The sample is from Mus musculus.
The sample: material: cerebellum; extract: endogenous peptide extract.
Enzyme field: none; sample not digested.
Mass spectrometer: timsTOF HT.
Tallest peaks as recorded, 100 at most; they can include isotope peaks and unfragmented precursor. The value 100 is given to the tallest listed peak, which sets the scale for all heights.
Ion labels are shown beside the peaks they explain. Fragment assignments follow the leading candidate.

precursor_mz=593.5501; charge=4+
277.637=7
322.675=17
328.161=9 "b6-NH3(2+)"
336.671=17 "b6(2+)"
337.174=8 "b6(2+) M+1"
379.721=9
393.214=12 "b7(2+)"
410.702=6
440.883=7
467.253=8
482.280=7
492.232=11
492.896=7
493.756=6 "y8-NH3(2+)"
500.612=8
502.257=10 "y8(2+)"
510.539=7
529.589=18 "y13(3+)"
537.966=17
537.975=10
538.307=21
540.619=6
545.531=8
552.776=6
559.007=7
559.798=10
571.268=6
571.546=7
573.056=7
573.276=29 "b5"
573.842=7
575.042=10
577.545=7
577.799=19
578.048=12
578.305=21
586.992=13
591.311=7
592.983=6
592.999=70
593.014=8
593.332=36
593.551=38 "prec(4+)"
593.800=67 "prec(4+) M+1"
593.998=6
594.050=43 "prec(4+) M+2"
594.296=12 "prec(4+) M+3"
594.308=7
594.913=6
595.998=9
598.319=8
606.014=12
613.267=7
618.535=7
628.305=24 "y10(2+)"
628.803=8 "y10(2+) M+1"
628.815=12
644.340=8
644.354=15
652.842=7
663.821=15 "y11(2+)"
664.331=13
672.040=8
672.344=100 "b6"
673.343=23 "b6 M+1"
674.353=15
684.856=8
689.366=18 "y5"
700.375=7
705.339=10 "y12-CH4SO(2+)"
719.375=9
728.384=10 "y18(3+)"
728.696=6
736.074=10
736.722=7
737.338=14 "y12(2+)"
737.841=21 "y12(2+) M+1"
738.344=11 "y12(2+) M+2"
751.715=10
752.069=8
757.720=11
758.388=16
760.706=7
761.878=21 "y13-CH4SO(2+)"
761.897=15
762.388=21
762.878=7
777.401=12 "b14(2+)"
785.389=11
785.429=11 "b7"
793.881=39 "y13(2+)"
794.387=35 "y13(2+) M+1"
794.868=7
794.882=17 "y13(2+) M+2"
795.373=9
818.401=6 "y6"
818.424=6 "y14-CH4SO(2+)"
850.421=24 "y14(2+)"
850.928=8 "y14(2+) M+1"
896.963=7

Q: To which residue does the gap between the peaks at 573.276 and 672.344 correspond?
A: A residue mass of 99.068, that of valine (V), matches the observed gap of 99.068.

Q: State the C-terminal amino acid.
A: Residue: valine (V).

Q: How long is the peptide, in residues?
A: A total of 20 residues.

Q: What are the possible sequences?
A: TSNRNVILM(+15.99)AHDGKEHRFMV
Reliability: confident
Could also be: none close

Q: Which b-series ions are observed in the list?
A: b5, b6, b7 and b14.

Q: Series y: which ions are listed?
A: y5, y6, y8, y10, y11, y12, y13, y14 and y18.